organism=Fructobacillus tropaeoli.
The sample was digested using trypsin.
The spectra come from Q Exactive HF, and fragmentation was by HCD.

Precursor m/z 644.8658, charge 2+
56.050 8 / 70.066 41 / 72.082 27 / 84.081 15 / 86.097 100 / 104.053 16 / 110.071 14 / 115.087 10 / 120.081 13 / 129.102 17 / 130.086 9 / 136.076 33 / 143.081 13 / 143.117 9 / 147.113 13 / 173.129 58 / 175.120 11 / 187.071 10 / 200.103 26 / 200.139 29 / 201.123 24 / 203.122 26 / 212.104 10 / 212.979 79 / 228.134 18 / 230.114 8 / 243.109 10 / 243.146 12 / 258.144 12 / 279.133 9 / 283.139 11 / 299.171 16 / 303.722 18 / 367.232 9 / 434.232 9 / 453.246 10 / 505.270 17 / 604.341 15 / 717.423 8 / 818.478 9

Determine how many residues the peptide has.
14 residues in total.

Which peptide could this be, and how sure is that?
* AAGATVTLVAATSR (prob. 99%)

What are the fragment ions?
imm L/I (86.097) | imm V (72.082) | b3+ (200.103) | y5+ (505.270) | y6+ (604.341) | b2+ (143.081) | y1+ (175.120) | GAT-H2O internal (212.104) | a2+ (115.087) | b6-H2O+ (453.246) | y8+ (818.478) | y4+ (434.232) | y7+ (717.423) | GAT internal (230.114)

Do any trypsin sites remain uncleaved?
Count: 0.